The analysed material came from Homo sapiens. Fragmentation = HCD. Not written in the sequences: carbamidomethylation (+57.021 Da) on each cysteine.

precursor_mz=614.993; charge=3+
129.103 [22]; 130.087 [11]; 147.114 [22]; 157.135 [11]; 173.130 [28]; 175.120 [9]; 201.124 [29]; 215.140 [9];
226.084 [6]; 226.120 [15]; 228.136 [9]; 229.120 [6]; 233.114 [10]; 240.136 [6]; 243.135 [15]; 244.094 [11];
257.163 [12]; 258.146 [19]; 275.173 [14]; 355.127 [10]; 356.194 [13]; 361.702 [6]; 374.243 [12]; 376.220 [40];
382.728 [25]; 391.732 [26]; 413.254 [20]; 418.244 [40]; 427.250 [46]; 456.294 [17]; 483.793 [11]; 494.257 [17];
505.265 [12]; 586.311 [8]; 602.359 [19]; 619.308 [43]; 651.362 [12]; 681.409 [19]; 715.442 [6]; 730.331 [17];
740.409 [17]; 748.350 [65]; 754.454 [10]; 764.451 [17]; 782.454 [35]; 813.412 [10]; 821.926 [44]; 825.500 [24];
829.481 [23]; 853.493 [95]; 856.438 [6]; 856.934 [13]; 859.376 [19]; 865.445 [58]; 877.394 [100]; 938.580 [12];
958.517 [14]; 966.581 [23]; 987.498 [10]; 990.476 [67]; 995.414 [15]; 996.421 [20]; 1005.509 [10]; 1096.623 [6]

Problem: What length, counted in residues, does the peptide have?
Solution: It has 16 residues.

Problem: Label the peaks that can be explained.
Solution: 147.114 -> y_1 +K | 275.173 -> y_2 +Q | 376.220 -> y_3 +T | 505.265 -> y_4 +E | 619.308 -> y_5 +N | 748.350 -> y_6 +E | 877.394 -> y_7 +E | 990.476 -> y_8 +L | 821.926 -> y_14^2 | 865.445 -> y_15^2 +S | 201.124 -> b_2 +LS | 456.294 -> b_4 +VR | 681.409 -> b_6 +PQ | 782.454 -> b_7 +T | 391.732 -> b_7^2 | 853.493 -> b_8 +A | 427.250 -> b_8^2 | 966.581 -> b_9 +L | 483.793 -> b_9^2 | 129.103 -> y_1-18 | 130.087 -> y_1-17 | 257.163 -> y_2-18 | 258.146 -> y_2-17 | 730.331 -> y_6-18 | 859.376 -> y_7-18 | 813.412 -> y_14-17^2 | 856.438 -> y_15-18^2 | 856.934 -> y_15-17^2 | 764.451 -> b_7-18 | 382.728 -> b_7-18^2 | 418.244 -> b_8-18^2 | 173.130 -> a_2 | 825.500 -> a_8 | 938.580 -> a_9 | 215.140 -> int LE-28 | 226.084 -> int EN-18 | 226.120 -> int PQ | 243.135 -> int LE | 244.094 -> int EN

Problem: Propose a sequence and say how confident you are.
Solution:
#1 LSVRPQTALEENETQK - secure, 99%